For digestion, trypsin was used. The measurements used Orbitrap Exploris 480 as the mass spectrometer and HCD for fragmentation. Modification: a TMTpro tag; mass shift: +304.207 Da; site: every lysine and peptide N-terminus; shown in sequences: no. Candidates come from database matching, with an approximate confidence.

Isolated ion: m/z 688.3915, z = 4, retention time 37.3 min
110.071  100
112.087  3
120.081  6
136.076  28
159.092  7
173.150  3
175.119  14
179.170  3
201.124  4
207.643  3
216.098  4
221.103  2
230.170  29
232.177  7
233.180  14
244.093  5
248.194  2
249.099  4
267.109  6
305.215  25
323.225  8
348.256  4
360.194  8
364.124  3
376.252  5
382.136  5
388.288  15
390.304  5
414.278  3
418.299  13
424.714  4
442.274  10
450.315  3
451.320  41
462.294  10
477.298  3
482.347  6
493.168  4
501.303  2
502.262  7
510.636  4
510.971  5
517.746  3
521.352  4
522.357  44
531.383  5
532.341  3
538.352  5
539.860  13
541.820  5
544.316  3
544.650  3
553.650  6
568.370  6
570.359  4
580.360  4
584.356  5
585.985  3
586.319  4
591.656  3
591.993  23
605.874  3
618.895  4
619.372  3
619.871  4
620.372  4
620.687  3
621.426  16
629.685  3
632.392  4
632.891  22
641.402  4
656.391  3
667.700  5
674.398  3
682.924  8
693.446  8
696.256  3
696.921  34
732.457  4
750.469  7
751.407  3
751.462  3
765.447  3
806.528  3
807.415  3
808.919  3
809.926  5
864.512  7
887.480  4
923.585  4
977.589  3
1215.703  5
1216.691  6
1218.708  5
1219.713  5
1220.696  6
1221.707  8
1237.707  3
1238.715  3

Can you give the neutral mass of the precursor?
With 1.00728 as the proton mass, (m/z − 1.00728) × 4 = 2749.537 Da.

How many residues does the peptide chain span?
Length: 16 residues.

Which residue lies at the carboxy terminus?
K = lysine.

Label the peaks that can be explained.
451.320 = y1, 522.357 = y2, 621.426 = y3, 750.469 = y4, 864.512 = y5, 977.589 = y6, 418.299 = b1, 531.383 = b2, 482.347 = b3++, 539.860 = b4++, 568.370 = b5++, 632.891 = b6++, 696.921 = b7++, 765.447 = b8++, 510.636 = b8+++, 553.650 = b9+++, 887.480 = b10++, 591.993 = b10+++, 629.685 = b11+++, 667.700 = b12+++, 732.457 = y4-H2O, 390.304 = a1, 216.098 = int(NE-CO), 244.093 = int(NE), 249.099 = int(HE-H2O), 267.109 = int(HE), 364.124 = int(HED-H2O), 382.136 = int(HED), 110.071 = Imm-H, 305.215 = intact tag, 510.971 = b8+++ isotope

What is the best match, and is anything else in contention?
  IIKDGEQHEDLNEVAK (99%)